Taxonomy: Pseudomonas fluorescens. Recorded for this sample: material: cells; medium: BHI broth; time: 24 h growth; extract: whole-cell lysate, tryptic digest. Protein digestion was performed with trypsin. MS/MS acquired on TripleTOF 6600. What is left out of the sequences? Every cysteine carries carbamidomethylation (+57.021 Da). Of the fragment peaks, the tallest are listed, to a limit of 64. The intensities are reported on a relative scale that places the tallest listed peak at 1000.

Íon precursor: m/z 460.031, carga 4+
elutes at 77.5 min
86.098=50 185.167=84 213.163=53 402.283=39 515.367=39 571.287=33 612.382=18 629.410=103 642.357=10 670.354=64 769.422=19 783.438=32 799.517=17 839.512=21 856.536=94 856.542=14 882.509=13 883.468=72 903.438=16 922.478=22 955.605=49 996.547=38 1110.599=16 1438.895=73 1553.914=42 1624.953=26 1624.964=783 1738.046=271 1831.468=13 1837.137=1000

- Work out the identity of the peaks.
  y3 (402.283); y4 (515.367); y5 (629.410); y7 (799.517); y8 (856.536); y9 (955.605); y13 (1438.895); y14 (1553.914); y15 (1624.953); y16 (1738.046); b2 (213.163); b6 (670.354); b7 (783.438); b8 (882.509); y5-NH3 (612.382); y8-NH3 (839.512); a2 (185.167); a6 (642.357); imm. L/I (86.098)

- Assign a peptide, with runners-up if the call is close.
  {"VLADDRLVVGGLNLVKR": "firm, 99%"}

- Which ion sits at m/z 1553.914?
  At m/z 1553.914: y14, corresponding to the last 14 residues (DDRLVVGGLNLVKR), charge 1+.

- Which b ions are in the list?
  b2, b6, b7 and b8.